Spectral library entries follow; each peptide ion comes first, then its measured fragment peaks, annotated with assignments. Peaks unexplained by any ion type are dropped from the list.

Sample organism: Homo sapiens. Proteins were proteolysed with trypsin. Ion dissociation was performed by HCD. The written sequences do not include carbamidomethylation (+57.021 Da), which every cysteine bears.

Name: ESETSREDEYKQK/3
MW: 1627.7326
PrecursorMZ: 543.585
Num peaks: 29
101.070 6 immonium Q
102.054 91 a1
129.102 49 y1-18
130.086 12 y1-17
136.075 14 immonium Y
147.112 16 y1
189.087 33 a2
199.071 36 b2-18
217.082 18 b2
257.161 14 y2-18
258.144 13 y2-17
275.171 22 y2
328.115 9 b3-18
403.269 16 y3
500.573 11 y12(3+)
537.581 63 parent-18(3+)
566.339 10 y4
582.791 10 y9-18(2+)
583.285 11 y9-17(2+)
591.788 56 y9(2+)
633.319 17 y10-18(2+)
642.314 100 y10(2+)
695.369 6 y5
697.831 18 y11-18(2+)
698.329 25 y11-17(2+)
706.833 62 y11(2+)
741.357 7 y12-18(2+)
750.350 64 y12(2+)
1045.421 9 b9-18
Confidence in the match: confident

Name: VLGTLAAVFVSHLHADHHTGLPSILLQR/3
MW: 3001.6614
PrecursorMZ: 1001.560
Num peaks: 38
120.081 34 immonium F
175.120 42 y1
185.165 59 a2
213.160 44 b2
242.150 18 int LQ
254.150 22 int LGT-18
272.162 19 int LGT
353.219 28 b4-18
371.230 31 b4
466.303 20 b5-18
537.341 21 b6-18
608.381 31 b7-18
626.390 26 b7
686.402 26 y12(2+)
826.521 72 y7
847.959 22 y15(2+)
904.498 17 y16(2+)
905.003 25 y16(2+)+i
973.027 28 y17(2+)
973.531 39 y17(2+)+i
996.633 35 y9
1016.549 48 y18(2+)
1066.085 48 y19(2+)
1097.671 55 y10
1130.610 22 y20-18(2+)
1139.614 100 y20(2+)
1180.620 23 y21-17(2+)
1189.152 68 y21(2+)
1216.153 23 y22-17(2+)
1224.675 85 y22(2+)
1234.724 29 y11
1251.686 26 y23-17(2+)
1260.199 76 y23(2+)
1316.730 28 y24(2+)
1371.792 48 y12
1395.779 24 y26(2+)
1557.849 17 y14
1694.909 18 y15
Confidence in the match: confident

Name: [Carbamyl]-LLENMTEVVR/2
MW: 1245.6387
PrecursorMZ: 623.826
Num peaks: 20
215.138 11 int LE-28
216.097 4 int EN-28
243.134 20 int LE
244.093 5 int EN
270.180 34 b2
274.186 13 y2
357.176 13 int LEN
373.255 15 y3
399.223 7 b3
502.297 18 y4
513.270 5 b4
603.345 53 y5
734.383 34 y6
831.400 11 y7-17
848.427 100 y7
959.457 14 y8-18
960.446 24 y8-17
977.469 99 y8
1073.526 8 y9-17
1090.553 41 y9
Confidence in the match: confident